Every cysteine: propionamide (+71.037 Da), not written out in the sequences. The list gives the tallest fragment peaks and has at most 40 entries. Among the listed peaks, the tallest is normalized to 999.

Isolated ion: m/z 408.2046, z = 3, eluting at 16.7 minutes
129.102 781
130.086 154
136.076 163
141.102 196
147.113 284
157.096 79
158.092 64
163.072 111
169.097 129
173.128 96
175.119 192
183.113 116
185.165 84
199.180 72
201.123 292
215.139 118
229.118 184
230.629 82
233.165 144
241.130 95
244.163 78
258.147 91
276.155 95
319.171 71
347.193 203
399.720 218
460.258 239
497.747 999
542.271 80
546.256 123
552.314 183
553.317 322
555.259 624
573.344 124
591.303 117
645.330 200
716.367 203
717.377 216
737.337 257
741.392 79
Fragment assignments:
| m/z | ion |
|---|---|
| 175.119 | y1 |
| 319.171 | y3 |
| 737.337 | y6 |
| 497.747 | y8^2 |
| 555.259 | y9^2 |
| 229.118 | b2 |
| 158.092 | y1-17 |
| 546.256 | y9-18^2 |
| 201.123 | a2 |
Peptide matches:
  LDTRPFCSGR (99%)
Molecular formula: C51H83N17O16S
Calculated mass: 1221.5924 Da
Matched intensity: 35%
From protein: Tenascin (Tnc, Q80YX1)
Location: 155-164
Taxon: Mus musculus
Order taken from the database: T3-R4, P5-C7, S8-G9

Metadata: In terms of species, the sample is from Mus musculus. Exosome pellets from ultracentrifugation, lysed, 50 µg run on SDS-PAGE, lanes cut into 10 slices, reduced, alkylated, in-gel trypsin digest, C18 tip desalting; nanoLC on PepMap C18 25 cm column, 60 min gradient, Orbitrap Exploris 240. Conditions of this sample: strain: C2C12A2 myoblast subclone; material: small extracellular vesicles (exosomes) from culture supernatant; extract: ultracentrifugation exosome pellet, SDS-PAGE in-gel trypsin digest. The protein sample was treated with trypsin for digestion. Spectra from Orbitrap Exploris 240, fragmentation method HCD.